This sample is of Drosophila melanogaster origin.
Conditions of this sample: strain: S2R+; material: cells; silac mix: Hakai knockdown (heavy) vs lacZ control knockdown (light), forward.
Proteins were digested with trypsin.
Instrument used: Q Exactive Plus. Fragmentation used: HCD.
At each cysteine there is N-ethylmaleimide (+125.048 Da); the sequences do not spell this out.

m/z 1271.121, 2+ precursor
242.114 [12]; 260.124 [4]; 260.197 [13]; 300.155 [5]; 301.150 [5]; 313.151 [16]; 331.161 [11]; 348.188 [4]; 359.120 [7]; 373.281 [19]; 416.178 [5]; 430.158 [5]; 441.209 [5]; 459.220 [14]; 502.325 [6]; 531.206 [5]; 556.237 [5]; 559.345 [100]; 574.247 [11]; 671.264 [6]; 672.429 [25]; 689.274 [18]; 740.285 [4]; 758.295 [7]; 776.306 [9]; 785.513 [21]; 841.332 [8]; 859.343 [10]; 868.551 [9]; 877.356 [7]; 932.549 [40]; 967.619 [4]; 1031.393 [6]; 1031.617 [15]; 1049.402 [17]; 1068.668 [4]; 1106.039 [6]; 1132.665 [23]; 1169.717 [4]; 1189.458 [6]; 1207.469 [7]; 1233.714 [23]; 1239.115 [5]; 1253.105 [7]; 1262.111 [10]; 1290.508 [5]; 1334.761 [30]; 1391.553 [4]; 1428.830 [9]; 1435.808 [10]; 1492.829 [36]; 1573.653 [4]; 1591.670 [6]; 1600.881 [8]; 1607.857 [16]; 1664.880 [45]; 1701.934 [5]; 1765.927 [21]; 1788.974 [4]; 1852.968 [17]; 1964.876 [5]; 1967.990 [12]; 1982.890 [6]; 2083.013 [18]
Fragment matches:
m/z 559.345: y5
m/z 1664.880: y16
m/z 932.549: y8
m/z 1492.829: y14
m/z 1334.761: y12
m/z 672.429: y6
m/z 1233.714: y11
m/z 1132.665: y10
m/z 1765.927: y17
m/z 785.513: y7
m/z 373.281: y3
m/z 2083.013: y20
m/z 689.274: b7
m/z 1852.968: y18
m/z 1049.402: b11
m/z 1607.857: y15
m/z 313.151: b4-H2O
m/z 1031.617: y9
m/z 459.220: b5
m/z 260.197: y2
m/z 1967.990: y19
m/z 242.114: b3-H2O
m/z 331.161: b4
m/z 574.247: b6
m/z 1262.111: precursor-H2O++
m/z 1435.808: y13
m/z 859.343: b9-H2O
m/z 776.306: b8
m/z 868.551: y8-CH4SO
m/z 1428.830: y14-CH4SO
m/z 1600.881: y16-CH4SO
m/z 359.120: int(QDD)
m/z 758.295: b8-H2O
m/z 877.356: b9
m/z 1207.469: b13
m/z 1982.890: b20
m/z 502.325: y4
m/z 1189.458: b13-H2O
m/z 1106.039: y21++
m/z 671.264: b7-H2O
m/z 1591.670: b17-H2O
m/z 1031.393: b11-H2O
m/z 430.158: int(AQDD)
m/z 1290.508: b14-H2O
m/z 301.150: int(TAQ)
m/z 1964.876: b20-H2O
m/z 416.178: int(TAQD)
m/z 1701.934: y17-CH4SO
m/z 300.155: int(IGE)
m/z 441.209: b5-H2O
m/z 1239.115: precursor-CH4SO++
m/z 556.237: b6-H2O
m/z 1169.717: y11-CH4SO
m/z 967.619: y9-CH4SO
m/z 1391.553: b15-H2O
m/z 1068.668: y10-CH4SO
m/z 260.124: b3
Likeliest peptide: ASTAQDDSTGDGTTTTVM(ox)LIGELLK
How sure: very high, 99%
PTMs: oxidation on M18
Elemental formula: C104H177N27O44S
Backbone bonds with an ion: 21 of 24
From protein: Chaperonin containing TCP1 subunit 6 (CCT6, Q9VXQ5)
Location: 80-104
Taxon: Drosophila melanogaster
Residues whose order the peaks leave open: A1-T3, L24-K25